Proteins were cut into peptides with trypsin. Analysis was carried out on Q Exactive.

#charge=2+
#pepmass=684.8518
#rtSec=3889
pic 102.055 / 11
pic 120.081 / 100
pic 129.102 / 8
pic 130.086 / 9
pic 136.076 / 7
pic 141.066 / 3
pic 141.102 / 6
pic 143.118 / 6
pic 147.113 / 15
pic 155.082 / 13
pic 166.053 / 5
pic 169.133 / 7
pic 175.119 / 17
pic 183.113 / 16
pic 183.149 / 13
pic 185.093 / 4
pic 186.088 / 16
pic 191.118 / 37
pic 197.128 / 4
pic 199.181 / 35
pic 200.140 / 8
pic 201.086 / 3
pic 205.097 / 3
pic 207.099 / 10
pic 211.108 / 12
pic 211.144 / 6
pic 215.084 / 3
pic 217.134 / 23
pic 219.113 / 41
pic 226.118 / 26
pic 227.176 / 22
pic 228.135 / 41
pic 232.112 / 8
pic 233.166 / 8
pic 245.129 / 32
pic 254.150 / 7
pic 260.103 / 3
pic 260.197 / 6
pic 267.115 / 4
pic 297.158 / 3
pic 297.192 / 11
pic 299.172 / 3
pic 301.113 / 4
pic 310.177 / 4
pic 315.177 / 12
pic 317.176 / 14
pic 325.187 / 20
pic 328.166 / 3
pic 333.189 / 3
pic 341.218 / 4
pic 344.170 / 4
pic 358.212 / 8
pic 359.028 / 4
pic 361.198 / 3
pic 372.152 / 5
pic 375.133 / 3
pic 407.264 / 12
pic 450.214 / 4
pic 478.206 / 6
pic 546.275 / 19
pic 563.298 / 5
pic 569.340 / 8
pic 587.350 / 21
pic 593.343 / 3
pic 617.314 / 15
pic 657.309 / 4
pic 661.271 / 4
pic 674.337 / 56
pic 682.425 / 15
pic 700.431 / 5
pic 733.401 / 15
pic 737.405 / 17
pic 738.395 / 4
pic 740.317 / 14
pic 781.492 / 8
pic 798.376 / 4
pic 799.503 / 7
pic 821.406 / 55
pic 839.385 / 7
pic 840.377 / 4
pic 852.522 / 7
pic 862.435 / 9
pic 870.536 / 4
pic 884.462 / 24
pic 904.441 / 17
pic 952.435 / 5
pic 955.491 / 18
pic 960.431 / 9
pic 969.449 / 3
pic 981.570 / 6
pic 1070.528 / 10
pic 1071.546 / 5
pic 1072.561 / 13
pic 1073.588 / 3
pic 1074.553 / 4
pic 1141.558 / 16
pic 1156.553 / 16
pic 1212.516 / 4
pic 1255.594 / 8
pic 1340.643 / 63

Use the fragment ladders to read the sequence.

For precursor m/z 684.8518 and charge 2+: neutral mass 1367.689 Da.

y series, C-terminal end first, starting from the mass of water plus a proton (19.018):
y1 147.113: +128.095 = K
y2 260.197: +113.084 = L/I
y3 407.264: +147.067 = F
y4 593.343: +186.079 = W
y6 737.405: +144.062 = a gap that could be G + S
y7 884.462: +147.057 = F
y8 955.491: +71.029 = A
y9 1070.528: +115.037 = D
y10 1141.558: +71.030 = A
y11 1255.594: +114.036 = N
From: last y ion; to: whole peptide (MH+); difference: 113.10 = L/I

Stepping through the b ions from the N-terminus, beginning from a proton (1.007):
b2 228.135: +227.128 = a gap that could be A + R, or L/I + N, or Q + V
b3 299.172: +71.037 = A

These singly charged ions give only part of the sequence: LNADAF[144.062 Da]WFLK. Mass does not tell L from I, so L stands for either.

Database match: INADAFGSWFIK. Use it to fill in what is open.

The gap of 144.062 is GS, calculated 144.053.
The peptide's calculated mass is 1367.687 Da.

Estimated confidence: confident
Assignments:
m/z 120.081: imm F
m/z 129.102: y1-H2O+
m/z 130.086: y1-NH3+
m/z 147.113: y1+
m/z 200.140: a2+
m/z 211.108: b2-NH3+
m/z 228.135: b2+
m/z 260.197: y2+
m/z 299.172: b3+
m/z 301.113: NAD internal
m/z 372.152: NADA internal
m/z 407.264: y3+
m/z 478.206: FGSW internal
m/z 593.343: y4+
m/z 737.405: y6+
m/z 884.462: y7+
m/z 955.491: y8+
m/z 1070.528: y9+
m/z 1141.558: y10+
m/z 1255.594: y11+
Another precursor seems to contribute: C[+57.0215]VDTSM[+15.9949]GLTPLEGLVMGTR [z=3] - y1+ 175.119, b2+ 260.103, y3+ 333.189, b3+ 375.133, y5+ 563.298, y7+ 733.401